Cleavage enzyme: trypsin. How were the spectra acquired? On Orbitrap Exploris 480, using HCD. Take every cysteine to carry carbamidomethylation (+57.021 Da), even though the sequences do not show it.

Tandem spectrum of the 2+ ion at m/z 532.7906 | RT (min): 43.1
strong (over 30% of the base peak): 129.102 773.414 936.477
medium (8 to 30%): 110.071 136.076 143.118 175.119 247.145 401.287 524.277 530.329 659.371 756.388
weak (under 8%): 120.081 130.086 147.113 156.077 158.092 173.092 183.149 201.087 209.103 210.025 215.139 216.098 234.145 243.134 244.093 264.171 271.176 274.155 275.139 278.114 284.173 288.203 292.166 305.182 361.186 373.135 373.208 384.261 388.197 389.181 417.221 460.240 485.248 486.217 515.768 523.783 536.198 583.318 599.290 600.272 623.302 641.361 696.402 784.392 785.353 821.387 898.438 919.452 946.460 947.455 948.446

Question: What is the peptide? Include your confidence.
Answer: KYNEELLR
Probability: 99%
Close rivals: none

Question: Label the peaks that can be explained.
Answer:
175.119,y1 +R
288.203,y2 +L
401.287,y3 +L
530.329,y4 +E
659.371,y5 +E
773.414,y6 +N
936.477,y7 +Y
292.166,b2 +KY
158.092,y1-NH3
271.176,y2-NH3
384.261,y3-NH3
641.361,y5-H2O
756.388,y6-NH3
919.452,y7-NH3
274.155,b2-H2O
275.139,b2-NH3
388.197,b3-H2O
389.181,b3-NH3
264.171,a2
523.783,precursor-H2O++
524.277,precursor-NH3++
215.139,internal EL-CO
216.098,internal NE-CO
243.134,internal EL
244.093,internal NE
278.114,internal YN
373.135,internal NEE
486.217,internal NEEL
536.198,internal YNEE
136.076,imm(Y)

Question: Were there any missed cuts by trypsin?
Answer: Yes, 1: after K1.

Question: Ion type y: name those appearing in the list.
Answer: y1, y2, y3, y4, y5, y6 and y7.

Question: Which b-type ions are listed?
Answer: b2.

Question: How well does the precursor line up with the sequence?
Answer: The m/z calculates to 532.7904, so the error is +0.4 ppm.